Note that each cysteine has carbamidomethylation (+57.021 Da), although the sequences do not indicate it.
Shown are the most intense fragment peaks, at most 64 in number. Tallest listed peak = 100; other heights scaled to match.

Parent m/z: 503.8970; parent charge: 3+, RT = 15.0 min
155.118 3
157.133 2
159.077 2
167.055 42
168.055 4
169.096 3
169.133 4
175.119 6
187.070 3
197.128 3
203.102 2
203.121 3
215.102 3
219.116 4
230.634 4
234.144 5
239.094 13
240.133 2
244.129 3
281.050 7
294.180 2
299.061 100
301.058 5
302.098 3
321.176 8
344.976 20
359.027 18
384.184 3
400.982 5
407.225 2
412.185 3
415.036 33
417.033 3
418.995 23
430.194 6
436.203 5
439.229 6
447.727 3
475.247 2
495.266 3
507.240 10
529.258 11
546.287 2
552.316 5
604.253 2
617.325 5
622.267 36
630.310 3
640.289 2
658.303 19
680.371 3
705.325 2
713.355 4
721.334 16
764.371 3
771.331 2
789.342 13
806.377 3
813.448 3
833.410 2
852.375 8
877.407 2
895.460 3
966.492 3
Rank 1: KDADVEMVDADSSK - high
Formula: C60H100N16O27S | Theoretical neutral mass: 1508.6665 Da | Precursor mass error: +1.8 ppm | Share of listed intensity explained: 29% | Backbone bonds with an ion: 10 of 13 | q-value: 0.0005 | Measured neutral mass: 1508.669 Da | Order taken from the database: K1-D2, A3-D4, S13-K14
Peak assignments:
ion	m/z
y2	234.14
b2	244.13
DAD internal	302.10
y3	321.18
b4-H2O	412.19
b4	430.19
y4	436.20
y5	507.24
b5	529.26
y6-H2O	604.25
y6	622.27
a6	630.31
b6-H2O	640.29
b6	658.30
y7	721.33
b7-H2O	771.33
b7	789.34
y8	852.38
Looks chimeric with: KPAAEKAPVAAGAAEK [z=3] - y5 475.25, y6 546.29, y7 617.33, y9 813.45

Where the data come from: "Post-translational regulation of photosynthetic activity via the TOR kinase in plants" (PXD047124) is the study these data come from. Species: Nicotiana benthamiana. Sample conditions: material: leaf. Proteolysis: trypsin. How were the spectra acquired? On Q Exactive, using HCD.